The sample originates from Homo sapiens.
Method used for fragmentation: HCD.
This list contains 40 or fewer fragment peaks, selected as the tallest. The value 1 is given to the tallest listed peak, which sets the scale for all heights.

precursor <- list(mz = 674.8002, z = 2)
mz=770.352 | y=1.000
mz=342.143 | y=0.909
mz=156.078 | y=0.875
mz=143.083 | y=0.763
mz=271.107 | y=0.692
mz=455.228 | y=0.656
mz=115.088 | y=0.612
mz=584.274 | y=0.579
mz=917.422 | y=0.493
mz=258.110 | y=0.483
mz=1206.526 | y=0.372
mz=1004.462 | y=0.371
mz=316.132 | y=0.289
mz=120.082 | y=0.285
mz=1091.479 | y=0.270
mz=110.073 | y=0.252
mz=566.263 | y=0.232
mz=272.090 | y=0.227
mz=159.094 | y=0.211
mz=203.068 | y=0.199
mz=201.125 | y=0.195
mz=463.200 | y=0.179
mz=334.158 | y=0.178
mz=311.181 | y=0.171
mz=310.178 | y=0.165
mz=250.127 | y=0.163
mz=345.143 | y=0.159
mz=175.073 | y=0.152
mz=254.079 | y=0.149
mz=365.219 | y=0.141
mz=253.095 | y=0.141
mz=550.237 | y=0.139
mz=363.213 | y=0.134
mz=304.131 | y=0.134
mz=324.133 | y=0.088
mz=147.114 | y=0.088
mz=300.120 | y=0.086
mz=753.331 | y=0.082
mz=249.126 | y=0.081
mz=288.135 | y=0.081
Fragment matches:
y6: 770.352
y3: 342.143
y1: 156.078
b2: 143.083
y2: 271.107
y4: 455.228
a2: 115.088
y5: 584.274
y7: 917.422
b3: 258.110
y10: 1206.526
y8: 1004.462
WE internal: 316.132
immonium F: 120.082
y9: 1091.479
immonium H: 110.073
y5-H2O: 566.263
immonium W: 159.094
DS internal: 203.068
FWE internal: 463.200
FW internal: 334.158
b4: 345.143
SS internal: 175.073
y2-H2O: 253.095
SFWE internal: 550.237
y3-H2O: 324.133
WE-CO internal: 288.135
Possible peptides:
1) AADSSFWEIADH | 0.99
Modified residues: none; Share of listed intensity explained: 85%; Backbone bonds with an ion: 10 of 11; Taxon: Homo sapiens; Observed mass: 1347.586 Da